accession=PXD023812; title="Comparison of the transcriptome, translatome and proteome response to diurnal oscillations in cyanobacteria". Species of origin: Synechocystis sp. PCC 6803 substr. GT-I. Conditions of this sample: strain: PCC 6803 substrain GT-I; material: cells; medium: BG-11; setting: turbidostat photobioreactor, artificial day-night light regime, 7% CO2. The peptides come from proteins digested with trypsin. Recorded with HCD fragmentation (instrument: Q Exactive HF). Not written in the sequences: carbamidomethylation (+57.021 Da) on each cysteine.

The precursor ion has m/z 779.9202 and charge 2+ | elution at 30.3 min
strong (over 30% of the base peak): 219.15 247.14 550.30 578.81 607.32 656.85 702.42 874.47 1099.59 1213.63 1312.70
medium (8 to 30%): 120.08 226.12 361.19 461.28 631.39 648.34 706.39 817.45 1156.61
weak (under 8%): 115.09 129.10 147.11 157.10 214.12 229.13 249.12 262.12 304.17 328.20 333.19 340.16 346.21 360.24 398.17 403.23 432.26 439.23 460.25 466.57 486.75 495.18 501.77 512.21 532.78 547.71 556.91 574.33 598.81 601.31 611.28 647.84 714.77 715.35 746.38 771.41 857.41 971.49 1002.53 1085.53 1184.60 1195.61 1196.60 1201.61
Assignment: FVVGGPQGDAGLTGRK
P(correct): 0.99
Other candidates: none
Precursor error: -0.3 ppm | Backbone bonds with an ion: 13 of 15 | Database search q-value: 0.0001 | Observed mass: 1557.826 Da
Assigned peaks: 120.08 immonium F; 129.10 y1-H2O+; 147.11 y1+; 157.10 int. VG; 214.12 int. VGG; 219.15 a2+; 226.12 int. PQ; 247.14 b2+; 328.20 b3-H2O+; 340.16 int. GGPQ; 346.21 b3+; 360.24 y3+; 398.17 int. PQGD; 403.23 b4+; 432.26 a5+; 460.25 b5+; 461.28 y4+; 501.77 y10++; 550.30 y11++; 578.81 y12++; 598.81 y13-NH3++; 607.32 y13++; 631.39 y6+; 647.84 y14-H2O++; 648.34 y14-NH3++; 656.85 y14++; 702.42 y7+; 706.39 y15++; 771.41 p-NH3++; 817.45 y8+; 857.41 b9+; 874.47 y9+; 1002.53 y10+; 1099.59 y11+; 1156.61 y12+; 1195.61 y13-H2O+; 1196.60 y13-NH3+; 1213.63 y13+; 1312.70 y14+